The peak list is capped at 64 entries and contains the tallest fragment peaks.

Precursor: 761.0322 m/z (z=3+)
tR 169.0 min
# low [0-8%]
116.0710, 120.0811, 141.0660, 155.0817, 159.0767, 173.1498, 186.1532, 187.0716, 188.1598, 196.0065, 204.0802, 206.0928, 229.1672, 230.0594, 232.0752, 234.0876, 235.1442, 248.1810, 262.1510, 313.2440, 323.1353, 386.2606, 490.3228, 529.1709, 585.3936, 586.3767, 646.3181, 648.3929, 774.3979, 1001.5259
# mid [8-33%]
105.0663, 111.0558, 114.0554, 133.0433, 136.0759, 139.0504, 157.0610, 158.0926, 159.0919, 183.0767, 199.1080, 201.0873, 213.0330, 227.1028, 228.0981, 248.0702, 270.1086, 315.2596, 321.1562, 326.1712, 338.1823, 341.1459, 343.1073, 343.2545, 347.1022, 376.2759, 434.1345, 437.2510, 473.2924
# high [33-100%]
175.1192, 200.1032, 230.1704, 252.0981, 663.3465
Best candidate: (+42.01)-ASC(+57.02)ADANLK(+229.16)DWDPEVYR - fairly high, 90%
Modifications: acetylation on the N-terminus, carbamidomethylation on C3 and a TMT 6/10/11-plex tag on K9
Elemental formula: C96[13C]4H150N25[15N]O33S
Matched intensity: 52%
Bond coverage: 6 of 16
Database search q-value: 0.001
Source protein: Serine hydroxymethyltransferase (EMIHUDRAFT_433725, R1DPF5)
Protein positions: 2-18
Taxon: Emiliania huxleyi
Order not shown by the fragments: C3-D12, P13-E14
Peak identities:
y1	175.1192
y2	338.1823
y3	437.2510
y5	663.3465
b1	114.0554
b2	201.0873
y1-NH3	158.0926
y2-NH3	321.1562
y5-NH3	646.3181
b2-H2O	183.0767
b3-H2O	343.1073
b5-H2O	529.1709
int(PEV)	326.1712
int(C(+57.02)AD)	347.1022
int(SC(+57.02)AD)	434.1345
int(NLK(+229.16))	585.3936
int(LK(+229.16)D)	586.3767
int(K(+229.16)DWD)	774.3979
imm(C(cam))	133.0433
imm(Y)	136.0759
imm(W)	159.0919
cleaved tag	230.1704

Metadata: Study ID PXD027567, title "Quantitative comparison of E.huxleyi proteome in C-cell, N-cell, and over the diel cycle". Origin (species): Emiliania huxleyi. Protease for the digest: trypsin. Spectra were acquired by HCD fragmentation; the instrument was Q Exactive HF.